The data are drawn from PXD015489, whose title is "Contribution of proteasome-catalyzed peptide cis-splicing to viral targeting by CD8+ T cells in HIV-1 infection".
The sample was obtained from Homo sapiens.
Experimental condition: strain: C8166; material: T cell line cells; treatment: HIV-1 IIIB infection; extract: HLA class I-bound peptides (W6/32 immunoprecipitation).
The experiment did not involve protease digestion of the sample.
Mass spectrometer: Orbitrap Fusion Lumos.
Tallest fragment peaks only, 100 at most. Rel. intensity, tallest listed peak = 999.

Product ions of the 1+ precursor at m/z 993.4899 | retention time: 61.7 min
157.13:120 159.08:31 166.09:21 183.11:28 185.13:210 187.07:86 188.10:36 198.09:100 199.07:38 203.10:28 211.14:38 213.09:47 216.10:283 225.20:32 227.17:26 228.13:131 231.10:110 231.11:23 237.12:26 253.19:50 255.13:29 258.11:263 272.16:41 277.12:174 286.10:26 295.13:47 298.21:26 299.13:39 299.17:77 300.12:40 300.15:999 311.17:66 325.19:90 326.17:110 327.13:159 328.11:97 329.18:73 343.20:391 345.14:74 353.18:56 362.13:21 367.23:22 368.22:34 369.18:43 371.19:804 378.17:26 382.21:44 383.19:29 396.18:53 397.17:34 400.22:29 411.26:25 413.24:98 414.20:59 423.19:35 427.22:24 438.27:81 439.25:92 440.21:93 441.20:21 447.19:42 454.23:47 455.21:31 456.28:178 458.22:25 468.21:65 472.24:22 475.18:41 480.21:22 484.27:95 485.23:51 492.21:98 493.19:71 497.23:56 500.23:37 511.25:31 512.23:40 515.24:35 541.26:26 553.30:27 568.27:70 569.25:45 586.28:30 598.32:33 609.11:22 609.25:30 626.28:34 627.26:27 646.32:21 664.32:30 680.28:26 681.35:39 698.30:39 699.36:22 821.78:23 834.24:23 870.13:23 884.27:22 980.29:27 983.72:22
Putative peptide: LADAINTEF, secure
PTMs: none; Monoisotopic mass: 992.4815 Da; Cleavages seen: 7 of 8; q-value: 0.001; Source protein: Vimentin (VIM, P08670); Position in protein: 88-96; Precursor neutral mass: 992.483 Da
Ions assigned:
300.15	b3+
371.19	b4+
343.20	a4+
258.11	int ADA
185.13	b2+
456.28	a5+
277.12	y2-H2O+
327.13	int NTE-H2O
157.13	a2+
492.21	y4-H2O+
484.27	b5+
299.17	int AIN
345.14	int NTE
329.18	int INT
493.19	y4-NH3+
311.17	int INT-H2O
414.20	int DAIN
353.18	b4-H2O+
396.18	y3+
295.13	y2+
272.16	a3+
681.35	b7-H2O+
598.32	b6+
400.22	int AINT
378.17	y3-H2O+
458.22	int INTE
699.36	b7+
166.09	y1+